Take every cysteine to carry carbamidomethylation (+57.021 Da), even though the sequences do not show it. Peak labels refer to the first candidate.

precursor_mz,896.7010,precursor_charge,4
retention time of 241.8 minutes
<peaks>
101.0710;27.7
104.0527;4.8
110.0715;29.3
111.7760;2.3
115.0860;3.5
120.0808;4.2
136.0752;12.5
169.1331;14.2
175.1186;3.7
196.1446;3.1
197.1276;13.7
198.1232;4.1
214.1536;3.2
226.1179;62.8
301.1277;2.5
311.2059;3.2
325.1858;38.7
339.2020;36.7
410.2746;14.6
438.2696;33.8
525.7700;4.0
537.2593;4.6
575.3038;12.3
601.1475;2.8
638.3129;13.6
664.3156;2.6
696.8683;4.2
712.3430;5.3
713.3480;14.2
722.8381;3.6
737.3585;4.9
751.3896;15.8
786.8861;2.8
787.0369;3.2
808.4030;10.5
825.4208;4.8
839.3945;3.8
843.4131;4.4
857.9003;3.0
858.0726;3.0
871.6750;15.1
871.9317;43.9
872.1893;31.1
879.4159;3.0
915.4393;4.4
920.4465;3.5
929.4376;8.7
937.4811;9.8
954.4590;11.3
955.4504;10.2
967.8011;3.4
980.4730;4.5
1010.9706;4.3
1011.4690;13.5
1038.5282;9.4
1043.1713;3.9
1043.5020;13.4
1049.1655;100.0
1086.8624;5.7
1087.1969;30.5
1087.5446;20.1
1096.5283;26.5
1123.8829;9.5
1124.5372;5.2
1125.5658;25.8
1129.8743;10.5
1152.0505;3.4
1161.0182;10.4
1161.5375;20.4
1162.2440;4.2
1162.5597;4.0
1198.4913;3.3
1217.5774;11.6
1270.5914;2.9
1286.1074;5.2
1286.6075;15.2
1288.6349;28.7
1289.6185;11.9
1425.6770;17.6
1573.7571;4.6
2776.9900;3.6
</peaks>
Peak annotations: y1 +R at 175.1186, y5 at 537.2593, y6 +T at 638.3129, y7 +I at 751.3896, y9 +SV at 937.4811, y10 +T at 1038.5282, y11 +S at 1125.5658, y12 +Y at 1288.6349, y13 +H at 1425.6770, y13++ at 713.3480, y19++ at 1096.5283, y21++ +IE at 1217.5774, y22++ +H at 1286.1074, y26+++ at 967.8011, y28+++ +PF at 1049.1655, y29+++ +I at 1086.8624, y31++++ +PQ at 871.6750, b2 +VP at 197.1276, b3 +Q at 325.1858, b4 +I at 438.2696, b11++ at 575.3038, y9-NH3 at 920.4465, y20-H2O++ at 1152.0505, a2 at 169.1331, a4 at 410.2746, internal PQ-CO at 198.1232, internal PQ at 226.1179, internal YH at 301.1277, internal PQI at 339.2020, Imm-Q at 101.0710, Imm-H at 110.0715, Imm-F at 120.0808, Imm-Y at 136.0752, y31++++ M+1 at 871.9317, y31++++ M+2 at 872.1893, y29+++ M+1 at 1087.1969, y22++ M+1 at 1286.6075
Leading candidate: VPQIPFGSSVHIEPYTELYHYSTSVITSSSTR isolated at M+1 (90%)
Modifications: none
Calculated mass: 3581.7678 Da
Explained intensity: 73%
Protein match: Nidogen-1 (NID1, P14543)
Residues: 556-587
Precursor neutral mass: 3582.775 Da (M+1 peak)
Residues whose order the peaks leave open: P5-F6, G7-V10, I12-E13, P14-Y19, S24-V25, S28-T31

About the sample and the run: The sample analysed here came from Homo sapiens. Conditions of this sample: fraction: 08. Proteolytic enzyme: trypsin. For these spectra the fragmentation method was HCD.